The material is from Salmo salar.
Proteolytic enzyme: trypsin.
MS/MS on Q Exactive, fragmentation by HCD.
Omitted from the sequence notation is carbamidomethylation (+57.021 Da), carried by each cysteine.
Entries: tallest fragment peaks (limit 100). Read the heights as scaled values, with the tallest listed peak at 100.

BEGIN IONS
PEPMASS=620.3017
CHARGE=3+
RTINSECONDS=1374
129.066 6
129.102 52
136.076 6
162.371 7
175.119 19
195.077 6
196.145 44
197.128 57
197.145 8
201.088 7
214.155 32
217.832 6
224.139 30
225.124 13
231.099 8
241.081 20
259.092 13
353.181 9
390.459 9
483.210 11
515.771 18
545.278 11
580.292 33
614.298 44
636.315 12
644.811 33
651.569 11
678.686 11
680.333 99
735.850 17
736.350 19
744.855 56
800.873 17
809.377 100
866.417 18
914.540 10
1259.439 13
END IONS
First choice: QLEEAEEEVTRANANR, almost certain
Formula: C74H123N25O31 | Monoisotopic mass: 1857.8817 Da | Precursor mass error: +0.9 ppm | Bonds covered: 8 of 15 | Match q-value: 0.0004 | Neutral mass: 1857.883 Da | Order not fixed by the main ion series: Q1-L2, E8-R11, A12-N15
Peak identities:
175.119 → y1
201.088 → int EA
214.155 → a2
224.139 → b2-H2O
225.124 → b2-NH3
231.099 → int EE-CO
241.081 → int EE-H2O
259.092 → int EE
353.181 → b3-H2O
483.210 → b4-NH3
515.771 → y9++
545.278 → y5
580.292 → y10++
614.298 → prec-H2O+++
644.811 → y11++
680.333 → y12++
735.850 → y13-H2O++
736.350 → y13-H2O++ isotope
744.855 → y13++
809.377 → y14++